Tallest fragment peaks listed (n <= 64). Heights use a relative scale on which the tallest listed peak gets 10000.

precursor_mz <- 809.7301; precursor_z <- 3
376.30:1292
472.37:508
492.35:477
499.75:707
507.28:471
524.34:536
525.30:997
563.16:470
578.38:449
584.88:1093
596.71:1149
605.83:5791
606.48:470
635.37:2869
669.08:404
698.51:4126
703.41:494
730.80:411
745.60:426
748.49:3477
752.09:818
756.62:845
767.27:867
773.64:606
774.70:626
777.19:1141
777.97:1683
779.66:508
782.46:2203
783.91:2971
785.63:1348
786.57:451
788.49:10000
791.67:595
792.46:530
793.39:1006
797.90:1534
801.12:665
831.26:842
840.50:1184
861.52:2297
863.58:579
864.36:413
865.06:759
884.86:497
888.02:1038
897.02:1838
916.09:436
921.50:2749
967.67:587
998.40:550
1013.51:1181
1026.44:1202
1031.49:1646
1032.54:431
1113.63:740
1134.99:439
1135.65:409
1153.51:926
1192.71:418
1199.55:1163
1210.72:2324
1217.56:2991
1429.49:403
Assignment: [TMT6plex]-M[Oxidation]TC[Carbamidomethyl]EYTWPN[Deamidated]HLLGSDK[TMT6plex]
Certainty: 98%
Alternatives: none
Modified residues: a TMT 6/10/11-plex tag on the N-terminus, oxidation on M1, carbamidomethylation on C3, deamidation on N9 and a TMT 6/10/11-plex tag on K16 | Molecular formula: C101[13C]8H165N23[15N]2O33S2 | Calculated mass: 2426.1652 Da | Error: +1.3 ppm | Intensity explained: 50% | Taxon: Homo sapiens | Observed mass: 2426.168 Da
Peak assignments:
376.30: y1
578.38: y3
605.83: y9(2+)
635.37: y4
698.51: y10(2+)
748.49: y5
767.27: b4
783.91: b10(2+)
831.26: y12(2+)
840.50: b11(2+)
861.52: y6
888.02: b12-H2O(2+)
897.02: b12(2+)
1013.51: b6-H2O
1026.44: b15(2+) or y15(2+)
1031.49: b6
1032.54: b6 13C
1113.63: y8
1192.71: y9-H2O
1199.55: b7-H2O
1210.72: y9
1217.56: b7
1429.49: b9

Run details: Sample: Homo sapiens. The sample: run type: fraction series; strain: Jurkat; material: cells; health: T-cell acute lymphoblastic leukemia cell line; time: 4 hours; tmt channels: vehicle (DMSO) x3, ALV1 1 µM, ALV2 1 µM; fraction: 9. Proteins were digested with trypsin. Measured on Orbitrap Fusion Lumos (CID). Fragment tolerance: 0.5 m/z.